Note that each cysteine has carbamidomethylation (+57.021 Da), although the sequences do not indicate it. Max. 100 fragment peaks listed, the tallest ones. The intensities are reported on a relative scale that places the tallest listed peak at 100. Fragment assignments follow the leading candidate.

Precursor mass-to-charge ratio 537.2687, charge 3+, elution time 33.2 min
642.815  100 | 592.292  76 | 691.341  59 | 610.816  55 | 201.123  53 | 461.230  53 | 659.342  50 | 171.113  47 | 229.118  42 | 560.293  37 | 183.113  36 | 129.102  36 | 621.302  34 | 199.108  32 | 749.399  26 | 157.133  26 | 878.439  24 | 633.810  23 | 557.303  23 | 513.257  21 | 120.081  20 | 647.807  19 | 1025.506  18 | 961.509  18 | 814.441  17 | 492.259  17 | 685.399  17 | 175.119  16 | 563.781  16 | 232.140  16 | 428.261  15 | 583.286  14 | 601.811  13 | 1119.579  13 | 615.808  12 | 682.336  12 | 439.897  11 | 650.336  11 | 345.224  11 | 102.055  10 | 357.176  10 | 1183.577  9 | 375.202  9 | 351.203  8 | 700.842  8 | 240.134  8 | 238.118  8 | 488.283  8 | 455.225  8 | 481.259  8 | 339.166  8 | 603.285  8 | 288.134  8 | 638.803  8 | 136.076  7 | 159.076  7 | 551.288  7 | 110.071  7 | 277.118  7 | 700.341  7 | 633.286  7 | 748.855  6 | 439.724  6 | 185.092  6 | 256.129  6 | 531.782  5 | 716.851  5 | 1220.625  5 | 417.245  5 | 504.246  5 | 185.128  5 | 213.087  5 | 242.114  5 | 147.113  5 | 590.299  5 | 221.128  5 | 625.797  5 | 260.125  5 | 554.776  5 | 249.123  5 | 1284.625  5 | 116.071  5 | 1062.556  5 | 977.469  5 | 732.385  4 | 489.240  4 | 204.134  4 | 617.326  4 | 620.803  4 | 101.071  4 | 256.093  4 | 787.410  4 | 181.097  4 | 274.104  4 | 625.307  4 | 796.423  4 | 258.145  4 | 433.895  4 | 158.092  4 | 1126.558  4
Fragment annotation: {"642.815": "y11^2+", "592.292": "y10^2+", "691.341": "y12^2+", "610.816": "y11-64^2+", "201.123": "a2", "461.230": "y12^3+", "659.342": "y12-64^2+", "171.113": "internal-IG", "229.118": "b2", "560.293": "y10-64^2+", "621.302": "y5", "199.108": "internal-PT", "749.399": "y6", "878.439": "y7", "633.810": "y11-18^2+", "557.303": "y5-64", "513.257": "y8^2+", "120.081": "imm. F", "1025.506": "y8", "961.509": "y8-64", "814.441": "y7-64", "492.259": "y4", "685.399": "y6-64", "175.119": "y1", "563.781": "y9^2+", "232.140": "y2", "428.261": "y4-64", "583.286": "y10-18^2+", "1119.579": "y10-64", "682.336": "y12-18^2+", "345.224": "y3", "102.055": "imm. E", "357.176": "internal-PTGT", "1183.577": "y10", "375.202": "y6^2+", "240.134": "internal-EK-18", "238.118": "y4-17^2+", "481.259": "y8-64^2+", "159.076": "internal-TG", "277.118": "internal-FE", "633.286": "b11^2+", "748.855": "y13^2+", "439.724": "y7^2+", "185.092": "internal-DP-28", "256.129": "internal-PTG", "531.782": "y9-64^2+", "716.851": "y13-64^2+", "1220.625": "y11-64", "504.246": "internal-PTGTF", "213.087": "internal-DP", "242.114": "internal-TGT-18", "221.128": "internal-TF-28", "260.125": "internal-TGT", "554.776": "y9-18^2+", "249.123": "internal-TF", "1284.625": "y11", "1062.556": "y9-64", "181.097": "internal-PT-18", "258.145": "internal-EK", "158.092": "y1-17", "1126.558": "y9"}
Putative peptide: LDPTGTFEKEM(ox)IGR
How sure: 0.99
Alternative assignments: none in contention
Chemical formula: C69H112N18O24S
Error: +1.6 ppm
Matched intensity: 77%
Bonds covered: 13 of 13
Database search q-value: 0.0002
Protein's organism: Homo sapiens

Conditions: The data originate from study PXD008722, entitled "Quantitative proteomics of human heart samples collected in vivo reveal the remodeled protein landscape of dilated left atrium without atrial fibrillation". The sample was obtained from Homo sapiens. Sample conditions: material: right atrium biopsy; clinical group: mitral valve regurgitation; fraction: 1. Cleavage enzyme: trypsin. Instrument used: Q Exactive. Fragmentation used: HCD.